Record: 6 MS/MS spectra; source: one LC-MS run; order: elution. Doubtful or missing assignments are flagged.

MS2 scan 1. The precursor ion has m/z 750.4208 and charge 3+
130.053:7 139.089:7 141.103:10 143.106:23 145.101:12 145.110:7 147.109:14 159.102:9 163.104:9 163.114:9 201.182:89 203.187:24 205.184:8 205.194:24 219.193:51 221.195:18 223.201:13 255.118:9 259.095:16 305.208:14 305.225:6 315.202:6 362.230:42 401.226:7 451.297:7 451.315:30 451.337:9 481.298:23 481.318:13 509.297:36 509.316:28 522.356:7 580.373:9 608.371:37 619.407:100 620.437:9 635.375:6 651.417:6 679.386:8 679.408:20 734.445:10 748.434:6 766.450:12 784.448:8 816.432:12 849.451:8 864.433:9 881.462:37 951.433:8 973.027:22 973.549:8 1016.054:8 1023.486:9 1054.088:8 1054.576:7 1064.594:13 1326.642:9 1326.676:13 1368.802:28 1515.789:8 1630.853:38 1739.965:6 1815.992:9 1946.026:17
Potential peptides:
* [iTRAQ8plex]-GFVASN[Deamidated]SK[iTRAQ8plex]DDPAK[iTRAQ8plex]	high
Modifications: an iTRAQ 8-plex tag on the N-terminus, deamidation on N6, an iTRAQ 8-plex tag on K8 and an iTRAQ 8-plex tag on K13; Mass error: -2.7 ppm
Fragment ions:
130.053 7 unassigned
139.089 7 unassigned
141.103 10 unassigned
143.106 23 unassigned
145.101 12 unassigned
145.110 7 unassigned
147.109 14 unassigned
159.102 9 unassigned
163.104 9 unassigned
163.114 9 unassigned
201.182 89 unassigned
203.187 24 unassigned
205.184 8 unassigned
205.194 24 unassigned
219.193 51 unassigned
221.195 18 unassigned
223.201 13 unassigned
255.118 9 unassigned
259.095 16 unassigned
305.208 14 unassigned
305.225 6 unassigned
315.202 6 unassigned
362.230 42 b(1)
401.226 7 unassigned
451.297 7 unassigned
451.315 30 y(1)
451.337 9 unassigned
481.298 23 unassigned
481.318 13 unassigned
509.297 36 b(2)
509.316 28 unassigned
522.356 7 y(2)
580.373 9 a(3)
608.371 37 b(3)
619.407 100 y(3)
620.437 9 unassigned
635.375 6 unassigned
651.417 6 a(4)
679.386 8 unassigned
679.408 20 b(4)
734.445 10 y(4)
748.434 6 b(5)-H2O
766.450 12 b(5)
784.448 8 unassigned
816.432 12 unassigned
849.451 8 y(5)
864.433 9 b(6)-NH3
881.462 37 b(6)
951.433 8 unassigned
973.027 22 unassigned
973.549 8 unassigned
1016.054 8 unassigned
1023.486 9 unassigned
1054.088 8 unassigned
1054.576 7 unassigned
1064.594 13 unassigned
1326.642 9 unassigned
1326.676 13 unassigned
1368.802 28 y(7)
1515.789 8 unassigned
1630.853 38 b(10)
1739.965 6 unassigned
1815.992 9 unassigned
1946.026 17 unassigned

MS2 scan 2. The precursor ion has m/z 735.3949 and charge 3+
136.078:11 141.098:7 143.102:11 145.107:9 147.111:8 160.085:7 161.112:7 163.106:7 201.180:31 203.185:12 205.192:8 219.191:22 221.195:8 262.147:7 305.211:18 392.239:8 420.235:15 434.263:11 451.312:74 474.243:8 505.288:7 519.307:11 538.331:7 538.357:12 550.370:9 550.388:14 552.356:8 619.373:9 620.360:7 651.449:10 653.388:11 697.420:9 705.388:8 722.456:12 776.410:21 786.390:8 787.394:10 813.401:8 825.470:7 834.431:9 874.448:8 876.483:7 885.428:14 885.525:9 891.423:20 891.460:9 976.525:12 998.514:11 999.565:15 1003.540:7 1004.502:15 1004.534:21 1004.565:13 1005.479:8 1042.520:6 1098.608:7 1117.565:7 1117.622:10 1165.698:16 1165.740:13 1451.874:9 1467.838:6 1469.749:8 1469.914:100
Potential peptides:
* [iTRAQ8plex]-EAAEEGLISSSQM[Oxidation]VK[iTRAQ8plex] as its M+1 isotope	fairly high
Modifications: an iTRAQ 8-plex tag on the N-terminus, oxidation on M13 and an iTRAQ 8-plex tag on K15
Fragment ions:
136.078 11 unassigned
141.098 7 unassigned
143.102 11 unassigned
145.107 9 unassigned
147.111 8 unassigned
160.085 7 unassigned
161.112 7 unassigned
163.106 7 unassigned
201.180 31 unassigned
203.185 12 unassigned
205.192 8 unassigned
219.191 22 unassigned
221.195 8 unassigned
262.147 7 unassigned
305.211 18 tag ion
392.239 8 unassigned
420.235 15 unassigned
434.263 11 b(1)
451.312 74 y(1)
474.243 8 unassigned
505.288 7 b(2)
519.307 11 unassigned
538.331 7 unassigned
538.357 12 unassigned
550.370 9 unassigned
550.388 14 y(2)
552.356 8 unassigned
619.373 9 unassigned
620.360 7 unassigned
651.449 10 unassigned
653.388 11 unassigned
697.420 9 y(3)
705.388 8 unassigned
722.456 12 unassigned
776.410 21 unassigned
786.390 8 unassigned
787.394 10 unassigned
813.401 8 unassigned
825.470 7 y(4)
834.431 9 b(5)
874.448 8 unassigned
876.483 7 unassigned
885.428 14 unassigned
885.525 9 unassigned
891.423 20 b(6)
891.460 9 unassigned
976.525 12 a(7)
998.514 11 unassigned
999.565 15 unassigned
1003.540 7 unassigned
1004.502 15 unassigned
1004.534 21 b(7)
1004.565 13 unassigned
1005.479 8 unassigned
1042.520 6 unassigned
1098.608 7 unassigned
1117.565 7 unassigned
1117.622 10 b(8)
1165.698 16 unassigned
1165.740 13 unassigned
1451.874 9 unassigned
1467.838 6 unassigned
1469.749 8 unassigned
1469.914 100 unassigned

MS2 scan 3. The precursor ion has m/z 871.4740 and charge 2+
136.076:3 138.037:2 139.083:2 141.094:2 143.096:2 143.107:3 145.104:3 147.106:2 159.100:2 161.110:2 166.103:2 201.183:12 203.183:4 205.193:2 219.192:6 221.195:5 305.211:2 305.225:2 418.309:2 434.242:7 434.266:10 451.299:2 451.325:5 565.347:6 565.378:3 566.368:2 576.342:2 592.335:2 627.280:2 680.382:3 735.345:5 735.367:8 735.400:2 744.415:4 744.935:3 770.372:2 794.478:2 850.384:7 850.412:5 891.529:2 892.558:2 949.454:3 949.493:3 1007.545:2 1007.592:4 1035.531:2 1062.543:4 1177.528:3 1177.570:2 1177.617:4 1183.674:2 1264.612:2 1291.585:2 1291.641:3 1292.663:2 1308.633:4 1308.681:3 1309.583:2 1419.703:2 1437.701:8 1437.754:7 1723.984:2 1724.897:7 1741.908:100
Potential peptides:
* [iTRAQ8plex]-EWDDVLN[Deamidated]NK[iTRAQ8plex]	medium
Fragment ions:
136.076 3 unassigned
138.037 2 unassigned
139.083 2 unassigned
141.094 2 unassigned
143.096 2 unassigned
143.107 3 unassigned
145.104 3 unassigned
147.106 2 unassigned
159.100 2 unassigned
161.110 2 unassigned
166.103 2 unassigned
201.183 12 unassigned
203.183 4 unassigned
205.193 2 unassigned
219.192 6 unassigned
221.195 5 unassigned
305.211 2 tag ion
305.225 2 unassigned
418.309 2 unassigned
434.242 7 unassigned
434.266 10 unassigned
451.299 2 unassigned
451.325 5 y(1)
565.347 6 unassigned
565.378 3 unassigned
566.368 2 unassigned
576.342 2 unassigned
592.335 2 a(2)
627.280 2 unassigned
680.382 3 y(3)
735.345 5 unassigned
735.367 8 b(3)
735.400 2 unassigned
744.415 4 unassigned
744.935 3 unassigned
770.372 2 unassigned
794.478 2 unassigned
850.384 7 b(4)
850.412 5 unassigned
891.529 2 unassigned
892.558 2 y(5)
949.454 3 b(5)
949.493 3 unassigned
1007.545 2 unassigned
1007.592 4 unassigned
1035.531 2 unassigned
1062.543 4 b(6)
1177.528 3 unassigned
1177.570 2 b(7)
1177.617 4 unassigned
1183.674 2 unassigned
1264.612 2 unassigned
1291.585 2 b(8)
1291.641 3 y(8)-NH3
1292.663 2 unassigned
1308.633 4 unassigned
1308.681 3 y(8)
1309.583 2 unassigned
1419.703 2 unassigned
1437.701 8 unassigned
1437.754 7 unassigned
1723.984 2 unassigned
1724.897 7 unassigned
1741.908 100 unassigned

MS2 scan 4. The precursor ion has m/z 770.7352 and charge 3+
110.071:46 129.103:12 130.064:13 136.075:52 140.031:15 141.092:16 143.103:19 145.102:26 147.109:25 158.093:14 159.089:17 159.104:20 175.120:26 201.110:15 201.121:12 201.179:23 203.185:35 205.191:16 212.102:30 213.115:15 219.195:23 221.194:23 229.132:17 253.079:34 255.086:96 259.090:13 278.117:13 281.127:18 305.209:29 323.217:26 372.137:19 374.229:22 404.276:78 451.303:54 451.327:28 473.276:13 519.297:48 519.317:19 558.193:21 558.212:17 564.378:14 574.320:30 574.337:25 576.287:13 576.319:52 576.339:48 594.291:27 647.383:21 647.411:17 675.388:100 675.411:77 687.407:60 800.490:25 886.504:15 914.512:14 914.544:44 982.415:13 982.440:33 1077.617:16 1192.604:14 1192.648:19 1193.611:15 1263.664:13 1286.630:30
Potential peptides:
* [iTRAQ8plex]-VN[Deamidated]GVPNC[Carbamidomethyl]ADYNLLTNIAR as its M+1 isotope	fairly high
Modifications: an iTRAQ 8-plex tag on the N-terminus, deamidation on N2 and carbamidomethylation on C7
Fragment ions:
110.071 46 unassigned
129.103 12 unassigned
130.064 13 unassigned
136.075 52 imm(Y)
140.031 15 unassigned
141.092 16 unassigned
143.103 19 unassigned
145.102 26 unassigned
147.109 25 unassigned
158.093 14 y(1)-NH3
159.089 17 unassigned
159.104 20 unassigned
175.120 26 y(1)
201.110 15 unassigned
201.121 12 unassigned
201.179 23 unassigned
203.185 35 unassigned
205.191 16 unassigned
212.102 30 unassigned
213.115 15 unassigned
219.195 23 unassigned
221.194 23 unassigned
229.132 17 y(2)-NH3
253.079 34 unassigned
255.086 96 unassigned
259.090 13 unassigned
278.117 13 unassigned
281.127 18 unassigned
305.209 29 unassigned
323.217 26 unassigned
372.137 19 internal-PNC[Carbamidomethyl]
374.229 22 unassigned
404.276 78 b(1)
451.303 54 unassigned
451.327 28 unassigned
473.276 13 y(4)
519.297 48 unassigned
519.317 19 b(2)
558.193 21 unassigned
558.212 17 unassigned
564.378 14 unassigned
574.320 30 unassigned
574.337 25 y(5)
576.287 13 unassigned
576.319 52 unassigned
576.339 48 b(3)
594.291 27 unassigned
647.383 21 unassigned
647.411 17 unassigned
675.388 100 b(4)
675.411 77 unassigned
687.407 60 y(6)
800.490 25 y(7)
886.504 15 b(6)
914.512 14 unassigned
914.544 44 y(8)
982.415 13 unassigned
982.440 33 unassigned
1077.617 16 y(9)
1192.604 14 unassigned
1192.648 19 y(10)
1193.611 15 unassigned
1263.664 13 y(11)
1286.630 30 unassigned

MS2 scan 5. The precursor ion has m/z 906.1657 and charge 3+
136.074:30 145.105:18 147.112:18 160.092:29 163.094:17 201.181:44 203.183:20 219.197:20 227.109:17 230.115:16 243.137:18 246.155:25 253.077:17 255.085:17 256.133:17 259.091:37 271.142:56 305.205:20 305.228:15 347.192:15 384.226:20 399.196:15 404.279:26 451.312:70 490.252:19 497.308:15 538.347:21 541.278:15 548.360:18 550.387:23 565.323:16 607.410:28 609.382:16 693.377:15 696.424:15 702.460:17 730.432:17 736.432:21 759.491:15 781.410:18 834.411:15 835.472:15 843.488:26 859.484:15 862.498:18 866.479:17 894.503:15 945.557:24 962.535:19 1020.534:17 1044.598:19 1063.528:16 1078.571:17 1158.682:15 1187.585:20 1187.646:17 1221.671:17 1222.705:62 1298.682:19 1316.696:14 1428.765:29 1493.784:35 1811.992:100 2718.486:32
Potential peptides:
* [iTRAQ8plex]-M[Oxidation]LSEIGSVENIPEFIEGVK[iTRAQ8plex] as its M+1 isotope	fairly high
Modifications: an iTRAQ 8-plex tag on the N-terminus, oxidation on M1 and an iTRAQ 8-plex tag on K19
Fragment ions:
136.074 30 unassigned
145.105 18 unassigned
147.112 18 unassigned
160.092 29 unassigned
163.094 17 unassigned
201.181 44 unassigned
203.183 20 unassigned
219.197 20 unassigned
227.109 17 unassigned
230.115 16 unassigned
243.137 18 unassigned
246.155 25 unassigned
253.077 17 unassigned
255.085 17 unassigned
256.133 17 unassigned
259.091 37 unassigned
271.142 56 unassigned
305.205 20 unassigned
305.228 15 unassigned
347.192 15 unassigned
384.226 20 unassigned
399.196 15 unassigned
404.279 26 unassigned
451.312 70 y(1)
490.252 19 unassigned
497.308 15 unassigned
538.347 21 unassigned
541.278 15 unassigned
548.360 18 unassigned
550.387 23 y(2)
565.323 16 b(2)
607.410 28 y(3)
609.382 16 unassigned
693.377 15 unassigned
696.424 15 unassigned
702.460 17 unassigned
730.432 17 unassigned
736.432 21 unassigned
759.491 15 unassigned
781.410 18 b(4)
834.411 15 unassigned
835.472 15 unassigned
843.488 26 unassigned
859.484 15 unassigned
862.498 18 unassigned
866.479 17 unassigned
894.503 15 b(5)
945.557 24 unassigned
962.535 19 unassigned
1020.534 17 b(7)-H2O
1044.598 19 unassigned
1063.528 16 unassigned
1078.571 17 unassigned
1158.682 15 unassigned
1187.585 20 unassigned
1187.646 17 unassigned
1221.671 17 unassigned
1222.705 62 y(8)
1298.682 19 unassigned
1316.696 14 b(10)-CH4SO
1428.765 29 unassigned
1493.784 35 b(11)
1811.992 100 unassigned
2718.486 32 unassigned

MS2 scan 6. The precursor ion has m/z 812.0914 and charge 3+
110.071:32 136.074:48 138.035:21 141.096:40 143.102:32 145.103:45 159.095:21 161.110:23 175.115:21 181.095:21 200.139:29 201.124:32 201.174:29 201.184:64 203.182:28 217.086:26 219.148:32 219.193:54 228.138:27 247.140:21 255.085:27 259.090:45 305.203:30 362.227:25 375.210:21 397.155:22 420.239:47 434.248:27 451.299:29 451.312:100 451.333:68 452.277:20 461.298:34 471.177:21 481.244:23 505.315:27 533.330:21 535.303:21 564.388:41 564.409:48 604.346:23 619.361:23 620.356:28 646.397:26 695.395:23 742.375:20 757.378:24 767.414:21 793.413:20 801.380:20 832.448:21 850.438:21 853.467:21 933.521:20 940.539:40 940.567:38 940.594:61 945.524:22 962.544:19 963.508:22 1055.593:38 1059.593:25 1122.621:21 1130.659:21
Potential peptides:
* VFNLEEGGAFTFSGADDLLK[iTRAQ8plex]	low
Fragment ions:
110.071 32 unassigned
136.074 48 unassigned
138.035 21 unassigned
141.096 40 unassigned
143.102 32 unassigned
145.103 45 unassigned
159.095 21 unassigned
161.110 23 unassigned
175.115 21 unassigned
181.095 21 unassigned
200.139 29 unassigned
201.124 32 unassigned
201.174 29 unassigned
201.184 64 unassigned
203.182 28 unassigned
217.086 26 unassigned
219.148 32 a(2)
219.193 54 unassigned
228.138 27 unassigned
247.140 21 b(2)
255.085 27 unassigned
259.090 45 unassigned
305.203 30 unassigned
362.227 25 unassigned
375.210 21 unassigned
397.155 22 unassigned
420.239 47 unassigned
434.248 27 unassigned
451.299 29 unassigned
451.312 100 y(1)
451.333 68 unassigned
452.277 20 unassigned
461.298 34 unassigned
471.177 21 unassigned
481.244 23 unassigned
505.315 27 unassigned
533.330 21 unassigned
535.303 21 unassigned
564.388 41 unassigned
564.409 48 y(2)
604.346 23 unassigned
619.361 23 unassigned
620.356 28 unassigned
646.397 26 unassigned
695.395 23 unassigned
742.375 20 unassigned
757.378 24 unassigned
767.414 21 unassigned
793.413 20 unassigned
801.380 20 unassigned
832.448 21 unassigned
850.438 21 unassigned
853.467 21 unassigned
933.521 20 unassigned
940.539 40 unassigned
940.567 38 unassigned
940.594 61 unassigned
945.524 22 unassigned
962.544 19 unassigned
963.508 22 unassigned
1055.593 38 unassigned
1059.593 25 unassigned
1122.621 21 y(8)
1130.659 21 unassigned

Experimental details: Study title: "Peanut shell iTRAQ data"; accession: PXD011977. The sample is from Arachis hypogaea. Experimental condition: run type: fraction series; material: shell; extract: high-pH reversed-phase peptide fraction; itraq channels: mixed treatment conditions. Cleavage enzyme: trypsin. The spectra were recorded on TripleTOF 5600.